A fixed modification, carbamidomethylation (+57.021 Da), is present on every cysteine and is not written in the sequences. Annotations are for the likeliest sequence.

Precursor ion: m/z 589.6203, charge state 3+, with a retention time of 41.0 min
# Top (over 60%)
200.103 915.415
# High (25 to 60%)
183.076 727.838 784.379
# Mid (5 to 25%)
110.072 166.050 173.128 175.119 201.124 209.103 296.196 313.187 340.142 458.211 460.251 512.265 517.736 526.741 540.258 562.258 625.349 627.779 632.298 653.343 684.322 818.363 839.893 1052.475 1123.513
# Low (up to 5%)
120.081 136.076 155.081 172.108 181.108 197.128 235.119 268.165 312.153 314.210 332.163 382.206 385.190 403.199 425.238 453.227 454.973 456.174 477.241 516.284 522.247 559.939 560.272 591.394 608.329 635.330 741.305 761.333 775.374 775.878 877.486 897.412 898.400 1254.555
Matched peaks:
y1 +R	175.119
y4 +GLD	460.251
y6 +GD	632.298
y8 +GE	818.363
y9 +P	915.415
y9 2+	458.211
y10 +H	1052.475
y10 2+	526.741
y11 +A	1123.513
y11 2+	562.258
y12 +M	1254.555
y12 2+	627.779
y13 2+ +L	684.322
y14 2+ +S	727.838
y15 2+ +L	784.379
b2 +AQ	200.103
b3 +L	313.187
y9-H2O	897.412
y10-H2O 2+	517.736
y15-H2O 2+	775.374
y16-NH3 2+	839.893
b2-NH3	183.076
b4-H2O	382.206
a2	172.108
internal PG	155.081
internal LS-CO	173.128
internal AH-CO	181.108
internal LS	201.124
internal AH	209.103
internal HP	235.119
internal SLM	332.163
internal MAH	340.142
internal SLMA	403.199
internal LMAH	453.227
internal PGEGD	456.174
immonium H	110.072
y15-H2O 2+ isotope	775.878
Peptide: AQLSLMAHPGEGDGLDR (confidence 99%)
Mods: none
Formula: C73H119N23O26S
Calculated mass: 1765.8417 Da
Precursor mass error: -1.5 ppm
Matched intensity: 82%
Protein's organism: Homo sapiens
Precursor neutral mass: 1765.839 Da
Order taken from the database: A1-Q2, G10-E11, G12-D13, G14-D16

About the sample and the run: The sample was taken from Homo sapiens. Protein digestion was performed with trypsin. These are HCD spectra.